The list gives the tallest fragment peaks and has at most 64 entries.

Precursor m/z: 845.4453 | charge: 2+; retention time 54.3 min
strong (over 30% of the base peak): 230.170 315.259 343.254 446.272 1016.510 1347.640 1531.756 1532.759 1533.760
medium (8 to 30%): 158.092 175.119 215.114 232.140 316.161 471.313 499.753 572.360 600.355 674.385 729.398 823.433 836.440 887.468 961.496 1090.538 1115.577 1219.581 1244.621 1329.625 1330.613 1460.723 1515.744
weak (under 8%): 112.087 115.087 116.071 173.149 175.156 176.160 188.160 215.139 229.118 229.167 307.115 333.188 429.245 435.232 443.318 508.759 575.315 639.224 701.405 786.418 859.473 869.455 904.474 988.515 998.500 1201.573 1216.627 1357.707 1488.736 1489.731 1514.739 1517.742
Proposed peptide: (+229.16)-IQEEGTEVELTGR - 99%
PTMs: a TMT 6/10/11-plex tag on the N-terminus
Theoretical neutral mass: 1688.8784 Da
Cleavages seen: 12 of 12
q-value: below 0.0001
Residues the ladder does not order: none
Peaks accounted for: intact tag (230.170); b1 (343.254); y12 (1347.640); a1 (315.259); b7 (1016.510); y4 (446.272); y1 (175.119); y9 (961.496); b9 (1244.621); b2 (471.313); y10 (1090.538); b3 (600.355); y6 (674.385); y11 (1219.581); b4 (729.398); b8 (1115.577); precursor-H2O^2+ (836.440); y12-NH3 (1330.613); y1-NH3 (158.092); y3-NH3 (316.161); y12-H2O (1329.625); b6 (887.468); y2-NH3 (215.114); y2 (232.140); a3 (572.360); b5 (786.418); y3 (333.188); b10 (1357.707); a4 (701.405); imm(R-NH3) (112.087); a2 (443.318); y5 (575.315); b6-H2O (869.455); y8 (904.474); a7 (988.515); internal-EV (229.118); internal-LT (215.139); y11-H2O (1201.573); a9 (1216.627); y4-NH3 (429.245); a6 (859.473); b7-H2O (998.500)

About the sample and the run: Biological source: Equus caballus. Sample details: strain: Warmblood; material: gluteus medius muscle; mixed groups: myofibrillar myopathy and control horses in one TMT10 set; extract: RIPA buffer protein extract, tryptic peptides. Proteins were cut into peptides with trypsin. Instrument for these spectra: Q Exactive HF.